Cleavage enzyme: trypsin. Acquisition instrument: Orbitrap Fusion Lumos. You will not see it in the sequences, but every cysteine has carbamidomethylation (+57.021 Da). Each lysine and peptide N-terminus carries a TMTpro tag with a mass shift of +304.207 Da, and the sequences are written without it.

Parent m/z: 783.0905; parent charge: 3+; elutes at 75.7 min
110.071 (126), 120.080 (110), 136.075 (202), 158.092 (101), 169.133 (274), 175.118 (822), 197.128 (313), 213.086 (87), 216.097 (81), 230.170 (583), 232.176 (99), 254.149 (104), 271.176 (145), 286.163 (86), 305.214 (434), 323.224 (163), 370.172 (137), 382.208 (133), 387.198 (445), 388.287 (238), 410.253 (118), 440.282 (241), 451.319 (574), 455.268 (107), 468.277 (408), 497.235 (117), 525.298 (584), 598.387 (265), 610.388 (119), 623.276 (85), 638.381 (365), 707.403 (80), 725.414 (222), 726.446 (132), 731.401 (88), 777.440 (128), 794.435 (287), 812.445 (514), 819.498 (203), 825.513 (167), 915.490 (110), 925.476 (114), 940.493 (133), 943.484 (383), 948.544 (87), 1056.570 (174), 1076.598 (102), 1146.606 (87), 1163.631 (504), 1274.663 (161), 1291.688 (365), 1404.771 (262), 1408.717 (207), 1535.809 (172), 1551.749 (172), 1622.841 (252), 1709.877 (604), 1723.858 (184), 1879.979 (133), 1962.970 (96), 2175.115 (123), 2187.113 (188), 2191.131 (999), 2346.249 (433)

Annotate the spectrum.
y1 175.118 | y3 387.198 | y4 819.498 | y4^2+ 410.253 | y5 948.544 | y6 1076.598 | y7 1163.631 | y8 1291.688 | y9 1404.771 | y10 1535.809 | y11 1622.841 | y12 1709.877 | y14 1879.979 | y14^2+ 940.493 | b1 468.277 | b2 525.298 | b3 638.381 | b4 725.414 | b5 812.445 | b6 943.484 | b7 1056.570 | y1-NH3 158.092 | y3-NH3 370.172 | y7-NH3 1146.606 | y8-NH3 1274.663 | b4-H2O 707.403 | b5-H2O 794.435 | b6-H2O 925.476 | a1 440.282 | a3 610.388 | a6 915.490 | internal PD 213.086 | internal QS 216.097 | internal SQEK 777.440 | Imm-Y 136.075 | tag ion 305.214

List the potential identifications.
  YGISSMIQSQEKPDR (prob. 99%)